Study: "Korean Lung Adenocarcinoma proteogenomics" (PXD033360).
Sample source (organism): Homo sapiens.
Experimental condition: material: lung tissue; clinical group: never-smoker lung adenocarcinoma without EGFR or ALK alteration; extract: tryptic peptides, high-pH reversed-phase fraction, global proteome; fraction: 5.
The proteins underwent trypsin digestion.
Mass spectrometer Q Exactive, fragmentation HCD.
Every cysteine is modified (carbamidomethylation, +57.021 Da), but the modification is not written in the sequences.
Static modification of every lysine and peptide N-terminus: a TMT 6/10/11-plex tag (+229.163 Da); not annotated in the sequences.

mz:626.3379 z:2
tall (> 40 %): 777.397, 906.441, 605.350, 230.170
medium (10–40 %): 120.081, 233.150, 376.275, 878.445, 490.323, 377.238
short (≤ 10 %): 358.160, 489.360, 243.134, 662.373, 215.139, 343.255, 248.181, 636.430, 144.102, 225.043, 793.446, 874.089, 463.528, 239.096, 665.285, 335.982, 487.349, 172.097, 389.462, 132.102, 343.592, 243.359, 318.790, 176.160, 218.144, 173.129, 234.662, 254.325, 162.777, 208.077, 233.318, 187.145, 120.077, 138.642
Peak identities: {"y1": 132.102, "y2": 233.150, "b1": 377.238, "b2": 490.323, "b3": 605.350, "b4": 662.373, "b5": 777.397, "b6": 906.441, "y2-H2O": 215.139, "a6": 878.445, "int(EL)": 243.134, "int(DEL)": 358.160, "imm(F)": 120.081, "tag ion": 230.170}
Suggested sequence: FLDGDELTL (secure)
PTMs: only the fixed ones; Chemical formula: C54[13C]4H91N10[15N]O19; Precursor error: +1.2 ppm; Matched intensity: 72%; Backbone bonds with an ion: 8 of 8; Cleavage: one end was not made by the enzyme; Residues the ladder does not order: none